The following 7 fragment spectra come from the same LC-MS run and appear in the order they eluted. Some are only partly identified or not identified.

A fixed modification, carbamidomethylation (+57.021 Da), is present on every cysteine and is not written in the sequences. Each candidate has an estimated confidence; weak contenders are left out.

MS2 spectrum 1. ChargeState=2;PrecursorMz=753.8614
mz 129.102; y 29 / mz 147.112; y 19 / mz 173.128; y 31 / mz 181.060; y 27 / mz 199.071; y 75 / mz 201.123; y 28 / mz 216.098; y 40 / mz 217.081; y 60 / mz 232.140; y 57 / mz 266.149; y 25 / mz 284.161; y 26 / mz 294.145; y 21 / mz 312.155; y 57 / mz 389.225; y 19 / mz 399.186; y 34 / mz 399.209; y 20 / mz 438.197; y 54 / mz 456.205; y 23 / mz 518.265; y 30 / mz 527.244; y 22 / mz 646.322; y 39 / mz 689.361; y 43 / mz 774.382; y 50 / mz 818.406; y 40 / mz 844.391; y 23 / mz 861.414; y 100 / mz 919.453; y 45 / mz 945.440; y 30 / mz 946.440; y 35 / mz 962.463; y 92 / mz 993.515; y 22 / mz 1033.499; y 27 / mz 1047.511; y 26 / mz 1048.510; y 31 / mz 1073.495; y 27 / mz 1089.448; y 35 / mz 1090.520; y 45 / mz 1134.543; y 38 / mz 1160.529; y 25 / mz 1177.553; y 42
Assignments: 232.140 [y2], 389.225 [y3], 518.265 [y4], 646.322 [y5], 774.382 [y6], 861.414 [y7], 962.463 [y8], 1033.499 [y9], 1090.520 [y10], 1177.553 [y11], 217.081 [b2], 844.391 [y7-NH3], 945.440 [y8-NH3], 1073.495 [y10-NH3], 1160.529 [y11-NH3], 199.071 [b2-H2O], 312.155 [b3-H2O], 399.186 [b4-H2O], 456.205 [b5-H2O], 527.244 [b6-H2O], 173.128 [internal SL-CO], 201.123 [internal SL], 216.098 [internal SQ], 946.440 [y8-NH3 iso1]
Candidate: ESLSGATSQQER(cit)GR (prob. 85%) / ESLSGATSQQERGR(cit) (prob. 5%)
Chemical formula: C58H99N21O26 | Error: +0.8 ppm

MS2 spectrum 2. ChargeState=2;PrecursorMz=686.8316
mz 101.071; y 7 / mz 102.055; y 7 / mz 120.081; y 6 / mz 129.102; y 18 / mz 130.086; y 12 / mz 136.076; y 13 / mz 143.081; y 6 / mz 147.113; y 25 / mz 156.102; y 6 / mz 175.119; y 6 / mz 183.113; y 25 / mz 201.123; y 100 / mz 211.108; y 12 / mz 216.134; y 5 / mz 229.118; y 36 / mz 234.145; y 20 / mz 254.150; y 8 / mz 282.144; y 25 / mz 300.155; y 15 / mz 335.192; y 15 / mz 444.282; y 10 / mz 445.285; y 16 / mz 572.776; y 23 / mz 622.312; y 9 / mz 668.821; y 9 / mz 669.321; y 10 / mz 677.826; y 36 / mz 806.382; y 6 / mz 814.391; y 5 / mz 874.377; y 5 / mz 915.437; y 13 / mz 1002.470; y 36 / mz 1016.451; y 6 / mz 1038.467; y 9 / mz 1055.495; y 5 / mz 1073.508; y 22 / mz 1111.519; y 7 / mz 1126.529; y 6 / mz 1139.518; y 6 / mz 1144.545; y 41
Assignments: 147.113 [y1], 234.145 [y2], 335.192 [y3], 814.391 [y7], 915.437 [y8], 1002.470 [y9], 1073.508 [y10], 1144.545 [y11], 572.776 [y11 2+], 622.312 [y12 2+], 229.118 [b2], 300.155 [b3], 1038.467 [b10], 1139.518 [b11], 129.102 [y1-H2O], 130.086 [y1-NH3], 216.134 [y2-H2O], 1055.495 [y10-H2O], 1126.529 [y11-H2O], 211.108 [b2-H2O], 282.144 [b3-H2O], 102.055 [a1], 201.123 [a2], 1111.519 [a11], 677.826 [precursor-H2O 2+], 143.081 [internal AA], 101.071 [Imm-Q]
Candidate: EVAASTESLQTSK and a sodium ion in place of a proton (+21.982 Da), position not fixed by the fragments (prob. 90%)

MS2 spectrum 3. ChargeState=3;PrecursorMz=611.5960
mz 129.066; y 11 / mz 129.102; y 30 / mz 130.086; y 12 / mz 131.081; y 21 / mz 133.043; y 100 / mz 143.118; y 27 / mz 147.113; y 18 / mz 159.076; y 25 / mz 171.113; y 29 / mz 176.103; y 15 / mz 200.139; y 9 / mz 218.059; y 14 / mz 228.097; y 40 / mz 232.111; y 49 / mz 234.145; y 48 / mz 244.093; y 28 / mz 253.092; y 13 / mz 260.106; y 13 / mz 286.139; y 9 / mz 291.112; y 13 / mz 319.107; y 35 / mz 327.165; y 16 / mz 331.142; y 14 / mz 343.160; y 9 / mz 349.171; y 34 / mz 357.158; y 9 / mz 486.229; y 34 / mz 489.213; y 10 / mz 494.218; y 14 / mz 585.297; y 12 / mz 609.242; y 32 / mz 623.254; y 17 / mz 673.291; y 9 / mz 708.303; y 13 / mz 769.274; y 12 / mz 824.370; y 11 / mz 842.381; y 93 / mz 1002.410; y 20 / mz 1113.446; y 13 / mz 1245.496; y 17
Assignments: 147.113 [y1], 234.145 [y2], 349.171 [y3], 486.229 [y4], 585.297 [y5], 842.381 [y7], 1002.410 [y8], 1245.496 [y10], 623.254 [y10 2+], 708.303 [y12 2+], 159.076 [b2], 319.107 [b3], 489.213 [b5], 129.102 [y1-H2O], 130.086 [y1-NH3], 824.370 [y7-H2O], 1113.446 [y9-NH3], 131.081 [a2], 291.112 [a3], 143.118 [internal VA-CO], 171.113 [internal VA], 218.059 [internal GC], 232.111 [internal CV-CO], 244.093 [internal DQ], 253.092 [internal HN(deam)], 260.106 [internal CV], 286.139 [internal AVD], 331.142 [internal CVA], 343.160 [internal VDQ], 357.158 [internal PCV], 494.218 [internal PCVH], 609.242 [internal PCVHN(deam)], 133.043 [Imm-C(cam)]
Candidate: TGCVAVDQCPCVHN(deam)SK (prob. 99%)
Chemical formula: C72H117N23O27S3 | Error: +0.6 ppm

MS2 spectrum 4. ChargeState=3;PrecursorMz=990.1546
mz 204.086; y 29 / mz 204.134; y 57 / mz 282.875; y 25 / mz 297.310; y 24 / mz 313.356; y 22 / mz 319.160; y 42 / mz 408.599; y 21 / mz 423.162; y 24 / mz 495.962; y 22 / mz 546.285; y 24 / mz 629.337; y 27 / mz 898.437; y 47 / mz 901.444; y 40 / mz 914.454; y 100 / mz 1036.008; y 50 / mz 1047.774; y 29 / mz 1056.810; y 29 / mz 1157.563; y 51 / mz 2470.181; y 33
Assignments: 204.134 [y2], 319.160 [y3], 546.285 [y6], 914.454 [y10], 1036.008 [y20 2+], 898.437 [b8]
Candidate: VGQQQQQTPPPPQQQQQQPAAEGAVN(deam)GK (prob. 60%) / anything else (prob. 40%)

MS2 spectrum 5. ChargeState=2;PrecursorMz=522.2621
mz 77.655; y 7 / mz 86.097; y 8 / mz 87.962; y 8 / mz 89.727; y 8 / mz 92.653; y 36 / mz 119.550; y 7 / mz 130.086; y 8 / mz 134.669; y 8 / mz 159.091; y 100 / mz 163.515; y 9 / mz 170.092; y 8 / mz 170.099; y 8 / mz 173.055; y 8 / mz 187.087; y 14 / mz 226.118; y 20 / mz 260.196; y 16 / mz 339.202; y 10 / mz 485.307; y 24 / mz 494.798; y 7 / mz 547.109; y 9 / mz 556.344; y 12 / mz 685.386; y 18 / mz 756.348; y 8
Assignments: 260.196 [y2], 485.307 [y4], 556.344 [y5], 685.386 [y6], 173.055 [b2], 130.086 [y1-NH3], 226.118 [internal PQ], 339.202 [internal PQI], 86.097 [Imm-L/I], 159.091 [Imm-W]
Candidate: DGWEAPQIK (prob. 99%)
Chemical formula: C47H70N12O15 | Error: +1.2 ppm

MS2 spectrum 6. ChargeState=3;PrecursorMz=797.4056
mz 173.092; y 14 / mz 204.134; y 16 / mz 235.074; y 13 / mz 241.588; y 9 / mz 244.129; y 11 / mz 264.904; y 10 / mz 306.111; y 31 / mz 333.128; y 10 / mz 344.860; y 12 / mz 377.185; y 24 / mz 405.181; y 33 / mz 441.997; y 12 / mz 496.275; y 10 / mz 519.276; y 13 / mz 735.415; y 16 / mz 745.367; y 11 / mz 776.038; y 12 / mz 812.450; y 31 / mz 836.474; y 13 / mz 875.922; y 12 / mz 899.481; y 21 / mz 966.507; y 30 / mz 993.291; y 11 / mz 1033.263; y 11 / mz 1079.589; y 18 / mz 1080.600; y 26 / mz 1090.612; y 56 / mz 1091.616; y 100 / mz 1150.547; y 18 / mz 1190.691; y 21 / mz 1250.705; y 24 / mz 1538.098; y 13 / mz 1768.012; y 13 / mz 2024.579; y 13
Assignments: 204.134 [y2], 519.276 [y5], 812.450 [y8], 899.481 [y9], 244.129 [b2], 745.367 [b7]
Candidate: KDVSSLDSFGNLEVSPPVTVN(deam)GK (prob. 85%) / anything else (prob. 15%)
Chemical formula: C104H168N26O38 | Error: -2.6 ppm

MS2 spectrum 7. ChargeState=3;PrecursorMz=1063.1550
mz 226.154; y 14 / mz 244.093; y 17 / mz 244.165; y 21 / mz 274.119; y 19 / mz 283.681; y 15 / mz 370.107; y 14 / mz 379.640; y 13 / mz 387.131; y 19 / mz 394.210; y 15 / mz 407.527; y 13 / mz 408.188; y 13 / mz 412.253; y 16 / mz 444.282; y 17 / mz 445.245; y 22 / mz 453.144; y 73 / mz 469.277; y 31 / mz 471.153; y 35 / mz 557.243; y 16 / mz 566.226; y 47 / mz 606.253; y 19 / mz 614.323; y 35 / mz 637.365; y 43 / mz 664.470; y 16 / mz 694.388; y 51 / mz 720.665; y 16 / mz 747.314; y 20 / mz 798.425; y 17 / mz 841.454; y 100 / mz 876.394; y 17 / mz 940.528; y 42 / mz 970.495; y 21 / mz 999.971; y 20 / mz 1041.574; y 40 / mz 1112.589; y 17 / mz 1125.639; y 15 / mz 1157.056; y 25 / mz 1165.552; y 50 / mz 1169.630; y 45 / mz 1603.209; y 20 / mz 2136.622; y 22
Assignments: 244.165 [y2], 412.253 [y4], 469.277 [y5], 637.365 [y7], 694.388 [y8], 841.454 [y9], 940.528 [y10], 1041.574 [y11], 1169.630 [y13], 606.253 [b6], 226.154 [y2-H2O], 394.210 [internal PAGPA]
Candidate: NTDGFAFGTNDSNFSWANAGATVFGPAGPAPK selected as M+1 (prob. 55%) / NTDGFAFGTNDSN(deam)FSWANAGATVFGPAGPAPK (prob. 10%) / NTDGFAFGTN(deam)DSNFSWANAGATVFGPAGPAPK (prob. 10%) / NTDGFAFGTNDSNFSWAN(deam)AGATVFGPAGPAPK (prob. 10%)

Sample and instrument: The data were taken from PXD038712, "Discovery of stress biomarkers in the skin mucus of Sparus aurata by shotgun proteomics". The sample originates from Sparus aurata. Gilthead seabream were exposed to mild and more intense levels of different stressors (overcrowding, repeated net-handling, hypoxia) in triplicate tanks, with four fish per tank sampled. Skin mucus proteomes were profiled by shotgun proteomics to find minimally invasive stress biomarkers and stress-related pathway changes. Recorded for this sample: material: skin mucus; treatment: hypoxia. The proteins had been digested by trypsin. Acquisition instrument: Q Exactive.